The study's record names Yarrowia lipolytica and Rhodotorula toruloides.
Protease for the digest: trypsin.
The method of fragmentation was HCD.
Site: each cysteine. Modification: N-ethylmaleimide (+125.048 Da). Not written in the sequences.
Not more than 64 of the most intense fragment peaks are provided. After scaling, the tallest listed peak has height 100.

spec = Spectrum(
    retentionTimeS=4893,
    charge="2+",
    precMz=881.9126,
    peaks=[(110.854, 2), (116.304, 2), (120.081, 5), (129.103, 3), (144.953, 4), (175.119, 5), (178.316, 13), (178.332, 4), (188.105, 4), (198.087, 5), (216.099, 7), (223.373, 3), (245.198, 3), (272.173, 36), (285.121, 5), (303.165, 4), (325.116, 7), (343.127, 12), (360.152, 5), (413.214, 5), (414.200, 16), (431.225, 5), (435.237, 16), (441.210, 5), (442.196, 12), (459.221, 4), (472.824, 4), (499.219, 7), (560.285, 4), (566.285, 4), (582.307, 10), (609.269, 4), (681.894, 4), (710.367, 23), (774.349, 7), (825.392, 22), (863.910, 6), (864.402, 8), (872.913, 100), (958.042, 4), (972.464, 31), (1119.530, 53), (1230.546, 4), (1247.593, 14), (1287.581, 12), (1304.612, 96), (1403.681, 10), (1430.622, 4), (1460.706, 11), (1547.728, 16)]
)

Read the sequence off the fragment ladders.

From precursor m/z 881.9126 and charge 2+, the neutral mass comes to 1761.811 Da.

y series, C-terminal residue first, counted from water plus a proton (19.018):
y1 175.119: +156.101 = R
y2 272.173: +97.054 = P
y3 435.237: +163.064 = Y
y4 582.307: +147.070 = F
y5 710.367: +128.060 = Q
y6 825.392: +115.025 = D
y7 972.464: +147.072 = F
y8 1119.530: +147.066 = F
y9 1247.593: +128.063 = Q
y10 1304.612: +57.019 = G
y11 1403.681: +99.069 = V
y12 1460.706: +57.025 = G
y13 1547.728: +87.022 = S
From: last y ion; to: whole peptide (MH+); difference: 215.09 = maybe N + T, or Q + S; order not shown

b-ion ladder, read starting at the N-terminus, from a single proton (1.007):
b2 216.099: +215.092 = maybe N + T, or Q + S; order not shown
b4 360.152: +144.053 = maybe G + S; order not shown
b5 459.221: +99.069 = V

Partial sequence: (215.092 Da)SGVGQFFDQFYPR.

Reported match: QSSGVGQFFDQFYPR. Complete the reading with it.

- QS: calculated 215.091, observed 215.092
Its calculated mass is 1761.811 Da, and the precursor gives 1761.811.

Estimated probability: 99%
Fragment assignments: 175.12 = y1, 272.17 = y2, 435.24 = y3, 582.31 = y4, 710.37 = y5, 825.39 = y6, 972.46 = y7, 1119.53 = y8, 1247.59 = y9, 1304.61 = y10, 1403.68 = y11, 1460.71 = y12, 1547.73 = y13, 216.10 = b2, 360.15 = b4, 459.22 = b5, 1287.58 = y10-17, 198.09 = b2-18, 285.12 = b3-18, 343.13 = b4-17, 441.21 = b5-18, 442.20 = b5-17, 499.22 = b6-17, 774.35 = b8-17, 188.11 = a2, 431.23 = a5, 872.91 = prec-18^2, 120.08 = imm(F)